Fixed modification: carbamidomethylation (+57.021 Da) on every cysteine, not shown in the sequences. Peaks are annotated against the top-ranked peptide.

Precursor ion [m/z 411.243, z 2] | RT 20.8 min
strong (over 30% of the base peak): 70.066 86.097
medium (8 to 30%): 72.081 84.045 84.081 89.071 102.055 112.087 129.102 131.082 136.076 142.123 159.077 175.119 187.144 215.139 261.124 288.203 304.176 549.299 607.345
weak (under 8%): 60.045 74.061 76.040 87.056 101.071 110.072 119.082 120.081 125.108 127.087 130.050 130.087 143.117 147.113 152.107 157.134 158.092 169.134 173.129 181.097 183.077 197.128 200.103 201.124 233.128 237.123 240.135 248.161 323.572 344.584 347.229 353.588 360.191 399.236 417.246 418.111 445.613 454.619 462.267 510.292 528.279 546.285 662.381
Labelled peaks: 147.113 is y1 +K, 248.161 is y2 +T, 347.229 is y3 +V, 510.292 is y4 +Y, 607.345 is y5 +P, 304.176 is y5++, 215.139 is b2 +LT, 129.102 is y1-H2O, 130.087 is y1-NH3, 197.128 is b2-H2O, 187.144 is a2, 173.129 is int(VT-CO), 201.124 is int(VT), 233.128 is int(PY-CO), 261.124 is int(PY), 360.191 is int(PYV), 70.066 is immonium P, 72.081 is immonium V, 74.061 is immonium T, 84.081 is immonium K-NH3, 86.097 is immonium L/I, 136.076 is immonium Y
Peptide call: LTPYVTK (very high)
PTMs: none; Chemical formula: C39H64N8O11; Explained intensity: 56%; Protein's organism: Homo sapiens; Measured neutral mass: 820.471 Da

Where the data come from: This sample is of Homo sapiens origin. RNA pull-down with streptavidin magnetic beads; eluted proteins were run on SDS-PAGE and Coomassie stained, then in-gel digested with trypsin and desalted on C18; analysed by nanoLC-MS/MS (60 min gradient, C18) on a Q Exactive HF-X with DDA in positive mode. Recorded for this sample: treatment: bait: biotinylated LINC00955 RNA probe. Cleaved with trypsin. The peptide ions were fragmented by HCD.